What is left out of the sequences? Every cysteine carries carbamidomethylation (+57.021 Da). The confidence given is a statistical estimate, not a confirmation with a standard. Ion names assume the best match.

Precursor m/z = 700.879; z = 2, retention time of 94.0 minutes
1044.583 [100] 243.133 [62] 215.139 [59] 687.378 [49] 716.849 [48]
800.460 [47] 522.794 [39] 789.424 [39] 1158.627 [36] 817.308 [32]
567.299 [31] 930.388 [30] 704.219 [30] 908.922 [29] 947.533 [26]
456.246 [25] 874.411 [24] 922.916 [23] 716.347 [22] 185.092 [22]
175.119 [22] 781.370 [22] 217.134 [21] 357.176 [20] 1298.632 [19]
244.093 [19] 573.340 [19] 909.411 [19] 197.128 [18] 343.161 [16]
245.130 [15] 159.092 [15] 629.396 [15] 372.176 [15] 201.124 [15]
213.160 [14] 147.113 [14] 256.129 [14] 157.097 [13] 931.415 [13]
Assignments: 175.119 = y1; 213.160 = int. VI; 215.139 = a2; 217.134 = int. PF-CO; 243.133 = b2; 244.093 = int. EN; 245.130 = int. PF; 357.176 = b3; 522.794 = y9 2+; 573.340 = y5; 687.378 = y6; 800.460 = y7; 947.533 = y8; 1044.583 = y9; 1158.627 = y10
Top candidate: IENPFLNGEVIR
Est. probability: 0.99
PTMs: none | Formula: C63H101N17O19 | Monoisotopic mass: 1399.7460 Da | Intensity explained: 49% | Backbone bonds with an ion: 7 of 11 | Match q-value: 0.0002 | Precursor neutral mass: 1399.743 Da | Residues whose order the peaks leave open: I1-E2, G8-I11

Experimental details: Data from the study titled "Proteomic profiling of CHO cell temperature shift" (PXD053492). Organism(s): Cricetulus griseus. Sample conditions: strain: CHO-K1 (monoclonal antibody producing); material: cells; medium: SFM-II; treatment: 37 °C (no shift). Enzyme used for proteolysis: trypsin. The instrument in this experiment was Orbitrap Eclipse; ions were fragmented by HCD.